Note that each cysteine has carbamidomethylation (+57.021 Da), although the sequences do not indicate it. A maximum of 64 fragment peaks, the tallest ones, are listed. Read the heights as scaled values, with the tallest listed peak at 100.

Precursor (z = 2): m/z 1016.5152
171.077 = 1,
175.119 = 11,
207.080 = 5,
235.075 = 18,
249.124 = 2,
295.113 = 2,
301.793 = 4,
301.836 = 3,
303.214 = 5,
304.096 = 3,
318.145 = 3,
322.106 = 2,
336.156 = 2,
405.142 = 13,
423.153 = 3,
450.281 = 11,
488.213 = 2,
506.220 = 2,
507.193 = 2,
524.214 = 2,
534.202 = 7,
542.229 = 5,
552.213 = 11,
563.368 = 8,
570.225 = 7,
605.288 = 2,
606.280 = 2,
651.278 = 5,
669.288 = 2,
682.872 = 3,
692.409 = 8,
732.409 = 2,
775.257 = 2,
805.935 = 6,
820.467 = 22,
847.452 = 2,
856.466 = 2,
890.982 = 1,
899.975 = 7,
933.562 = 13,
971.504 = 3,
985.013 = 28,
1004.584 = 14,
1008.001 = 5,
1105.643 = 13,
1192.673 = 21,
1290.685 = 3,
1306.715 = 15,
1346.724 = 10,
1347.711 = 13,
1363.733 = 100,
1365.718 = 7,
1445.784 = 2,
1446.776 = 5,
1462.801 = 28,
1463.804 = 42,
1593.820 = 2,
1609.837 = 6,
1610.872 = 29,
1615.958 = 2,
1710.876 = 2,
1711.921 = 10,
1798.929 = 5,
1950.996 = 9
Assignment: M[Oxidation]SSTFVGNSTAIQELFKR
P(correct): 0.99
Could also be: none found
PTMs: oxidation on M1
Explained intensity: 71%
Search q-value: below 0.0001
Residues the ladder does not order: M1-S2
Matched peaks: y12 at 1363.733, y13 M+1 at 1463.804, y13 at 1462.801, y6 at 820.467, y10 at 1192.673, b2 at 235.075, y11 at 1306.715, y8 at 1004.584, y9 at 1105.643, b4-H2O at 405.142, y7 at 933.562, b5-H2O at 552.213, y1 at 175.119, y3 at 450.281, y12-NH3 at 1346.724, y5 at 692.409, y4 at 563.368, b5 at 570.225, y2 at 303.214, b6-H2O at 651.278, a5 at 542.229, a2 at 207.080, precursor-NH3++ at 1008.001, b4 at 423.153, b3-H2O at 304.096, int STF-H2O at 318.145, y13-NH3 at 1445.784, b6-CH4SO at 605.288, y15-NH3++ at 847.452, b6 at 669.288, b3 at 322.106, int STF at 336.156, int TF at 249.124, y16-NH3++ at 890.982, b2-CH4SO at 171.077

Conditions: The sample material stems from Sordaria macrospora. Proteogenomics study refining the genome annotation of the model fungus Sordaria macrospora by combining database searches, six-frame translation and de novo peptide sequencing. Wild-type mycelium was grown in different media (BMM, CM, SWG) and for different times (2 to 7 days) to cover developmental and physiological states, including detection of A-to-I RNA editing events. Conditions of this sample: strain: R19027 (wild type); genotype: wild type; genome: PRJNA391581; material: mycelium; time: 7 days; medium: BMM liquid medium; method: trypsin digestion, pH 8. enzyme=trypsin.